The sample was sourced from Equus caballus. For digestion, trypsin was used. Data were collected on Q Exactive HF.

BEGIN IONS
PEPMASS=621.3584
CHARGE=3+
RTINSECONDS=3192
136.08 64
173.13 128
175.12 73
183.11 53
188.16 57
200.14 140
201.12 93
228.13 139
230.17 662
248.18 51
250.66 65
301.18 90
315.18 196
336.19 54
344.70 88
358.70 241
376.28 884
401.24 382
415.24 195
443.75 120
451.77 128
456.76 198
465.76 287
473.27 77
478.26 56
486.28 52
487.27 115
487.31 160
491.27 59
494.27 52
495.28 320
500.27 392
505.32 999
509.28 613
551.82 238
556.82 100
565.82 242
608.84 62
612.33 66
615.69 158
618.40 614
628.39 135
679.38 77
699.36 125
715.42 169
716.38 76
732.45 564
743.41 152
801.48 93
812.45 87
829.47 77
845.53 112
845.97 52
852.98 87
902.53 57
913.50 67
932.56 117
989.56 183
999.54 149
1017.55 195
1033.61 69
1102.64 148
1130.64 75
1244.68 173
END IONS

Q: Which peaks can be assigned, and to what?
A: 376.28 y1, 505.32 y2, 618.40 y3, 732.45 y4, 845.53 y5, 932.56 y6, 1033.61 y7, 250.66 b2 2+, 315.18 b3 2+, 716.38 b4, 358.70 b4 2+, 829.47 b5, 415.24 b5 2+, 465.76 b6 2+, 1017.55 b7, 509.28 b7 2+, 1130.64 b8, 565.82 b8 2+, 1244.68 b9, 679.38 b10 2+, 487.31 y2-H2O, 715.42 y4-NH3, 612.33 b3-NH3, 699.36 b4-NH3, 812.45 b5-NH3, 913.50 b6-NH3, 456.76 b6-H2O 2+, 999.54 b7-H2O, 500.27 b7-H2O 2+, 556.82 b8-H2O 2+, 801.48 a5, 989.56 a7, 1102.64 a8, 615.69 parent-NH3 3+, 173.13 internal-SL-CO, 183.11 internal-SL-H2O, 200.14 internal-LN-CO, 201.12 internal-SL, 228.13 internal-LN, 230.17 whole tag

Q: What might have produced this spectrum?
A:
#1 (tmt)-RNESLTSLNLEK(tmt) (99%)

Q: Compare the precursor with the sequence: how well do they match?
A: Against the calculated m/z of 621.3631, the error is -7.6 ppm.

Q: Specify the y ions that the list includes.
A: y1, y2, y3, y4, y5, y6 and y7.

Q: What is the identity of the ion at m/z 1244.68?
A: mz=1244.68; ion=b9; description=the first 9 residues (RNESLTSLN), charge 1+